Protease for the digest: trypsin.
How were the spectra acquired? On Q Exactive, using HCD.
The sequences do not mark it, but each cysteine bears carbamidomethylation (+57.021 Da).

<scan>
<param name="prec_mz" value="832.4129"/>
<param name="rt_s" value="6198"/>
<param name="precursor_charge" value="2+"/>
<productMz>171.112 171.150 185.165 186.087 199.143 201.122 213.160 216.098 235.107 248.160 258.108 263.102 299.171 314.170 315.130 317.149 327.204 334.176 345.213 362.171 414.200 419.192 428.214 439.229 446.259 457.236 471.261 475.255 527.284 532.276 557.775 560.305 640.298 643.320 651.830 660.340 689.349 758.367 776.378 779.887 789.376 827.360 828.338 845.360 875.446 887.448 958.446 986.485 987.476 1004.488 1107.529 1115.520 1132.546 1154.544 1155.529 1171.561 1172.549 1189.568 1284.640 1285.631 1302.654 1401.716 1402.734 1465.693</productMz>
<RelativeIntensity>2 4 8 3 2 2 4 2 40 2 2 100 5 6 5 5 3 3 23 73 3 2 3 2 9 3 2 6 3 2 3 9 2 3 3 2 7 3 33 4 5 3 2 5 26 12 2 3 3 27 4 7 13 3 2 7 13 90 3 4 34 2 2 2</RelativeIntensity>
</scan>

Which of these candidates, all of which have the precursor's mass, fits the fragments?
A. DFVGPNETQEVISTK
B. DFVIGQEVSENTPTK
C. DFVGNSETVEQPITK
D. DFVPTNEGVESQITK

Result: B, DFVIGQEVSENTPTK. Match counts for b and y ions: 7 for A, 19 for B, 7 for C and 6 for D.

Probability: 0.99
Fragment matches: 171.112 is IG internal, 185.165 is VI-CO internal, 186.087 is GQ internal, 213.160 is VI internal, 216.098 is NT internal, 235.107 is a2, 248.160 is y2, 258.108 is QE internal, 263.102 is b2, 299.171 is IGQ internal, 315.130 is GQE internal, 327.204 is y3-H2O, 334.176 is a3, 345.213 is y3, 362.171 is b3, 414.200 is GQEV internal, 428.214 is IGQE internal, 446.259 is y4, 475.255 is b4, 532.276 is b5, 557.775 is y10-H2O 2+, 560.305 is y5, 651.830 is y12 2+, 660.340 is b6, 689.349 is y6, 758.367 is y7-H2O, 776.378 is y7, 789.376 is b7, 875.446 is y8, 958.446 is b9-NH3, 986.485 is y9-H2O, 1004.488 is y9, 1115.520 is y10-NH3, 1132.546 is y10, 1171.561 is y11-H2O, 1172.549 is y11-NH3, 1189.568 is y11, 1284.640 is y12-H2O, 1285.631 is y12-NH3, 1302.654 is y12, 1401.716 is y13